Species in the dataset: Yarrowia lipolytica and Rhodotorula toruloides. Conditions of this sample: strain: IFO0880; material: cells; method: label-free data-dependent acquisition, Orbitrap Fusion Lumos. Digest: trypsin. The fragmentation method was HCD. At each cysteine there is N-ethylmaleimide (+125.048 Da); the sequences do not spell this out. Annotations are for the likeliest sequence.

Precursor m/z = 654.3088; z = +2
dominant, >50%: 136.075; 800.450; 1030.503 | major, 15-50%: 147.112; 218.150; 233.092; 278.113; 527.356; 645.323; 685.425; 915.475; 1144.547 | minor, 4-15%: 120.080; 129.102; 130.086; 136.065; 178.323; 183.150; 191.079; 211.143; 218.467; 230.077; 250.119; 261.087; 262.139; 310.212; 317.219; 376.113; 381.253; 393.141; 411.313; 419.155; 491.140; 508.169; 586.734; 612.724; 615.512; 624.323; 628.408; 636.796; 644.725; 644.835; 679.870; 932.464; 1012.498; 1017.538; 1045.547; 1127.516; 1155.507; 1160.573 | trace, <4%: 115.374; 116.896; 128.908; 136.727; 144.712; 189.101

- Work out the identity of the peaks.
  147.112 → y1
218.150 → y2
317.219 → y3
527.356 → y5
628.408 → y6
685.425 → y7
800.450 → y8
915.475 → y9
1030.503 → y10
1144.547 → y11
278.113 → b2
393.141 → b3
508.169 → b4
129.102 → y1-H2O
130.086 → y1-NH3
1012.498 → y10-H2O
1127.516 → y11-NH3
261.087 → b2-NH3
376.113 → b3-NH3
491.140 → b4-NH3
250.119 → a2
183.150 → internal PL-CO
211.143 → internal PL
230.077 → internal ND
310.212 → internal PLV
136.075 → imm Y

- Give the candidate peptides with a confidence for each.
  #1 YNDDDGTPLVAK: firm, 99%

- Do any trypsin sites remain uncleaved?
  No missed cleavages.

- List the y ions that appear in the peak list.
  y1, y2, y3, y5, y6, y7, y8, y9, y10 and y11.